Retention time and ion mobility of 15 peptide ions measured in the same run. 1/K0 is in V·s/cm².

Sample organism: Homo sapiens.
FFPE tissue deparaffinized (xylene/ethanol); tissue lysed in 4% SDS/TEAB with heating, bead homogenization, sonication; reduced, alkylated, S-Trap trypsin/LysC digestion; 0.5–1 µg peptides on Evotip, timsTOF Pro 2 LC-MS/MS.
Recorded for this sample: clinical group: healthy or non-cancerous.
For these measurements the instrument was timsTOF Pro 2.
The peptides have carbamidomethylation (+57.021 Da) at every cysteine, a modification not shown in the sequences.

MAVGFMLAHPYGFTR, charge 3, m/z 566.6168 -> 1/K0 0.884, RT 29.3 min
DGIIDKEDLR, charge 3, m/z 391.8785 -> 1/K0 0.712, RT 13.3 min
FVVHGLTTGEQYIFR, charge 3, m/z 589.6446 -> 1/K0 0.829, RT 27.6 min
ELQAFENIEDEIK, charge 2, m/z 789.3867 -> 1/K0 1.031, RT 31.3 min
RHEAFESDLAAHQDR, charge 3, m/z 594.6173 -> 1/K0 0.865, RT 8.0 min
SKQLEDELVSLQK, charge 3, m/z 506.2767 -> 1/K0 0.756, RT 20.3 min
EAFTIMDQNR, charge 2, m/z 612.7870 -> 1/K0 0.877, RT 19.1 min
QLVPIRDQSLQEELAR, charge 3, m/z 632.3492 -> 1/K0 0.834, RT 22.8 min
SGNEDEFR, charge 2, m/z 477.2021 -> 1/K0 0.791, RT 7.0 min
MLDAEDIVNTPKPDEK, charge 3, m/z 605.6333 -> 1/K0 0.857, RT 20.1 min
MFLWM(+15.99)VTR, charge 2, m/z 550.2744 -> 1/K0 0.843, RT 29.7 min
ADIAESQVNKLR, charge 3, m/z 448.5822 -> 1/K0 0.784, RT 11.9 min
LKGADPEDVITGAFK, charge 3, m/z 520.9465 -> 1/K0 0.728, RT 26.1 min
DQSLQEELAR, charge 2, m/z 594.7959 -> 1/K0 0.905, RT 16.6 min
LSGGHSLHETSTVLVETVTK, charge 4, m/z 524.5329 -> 1/K0 0.831, RT 18.7 min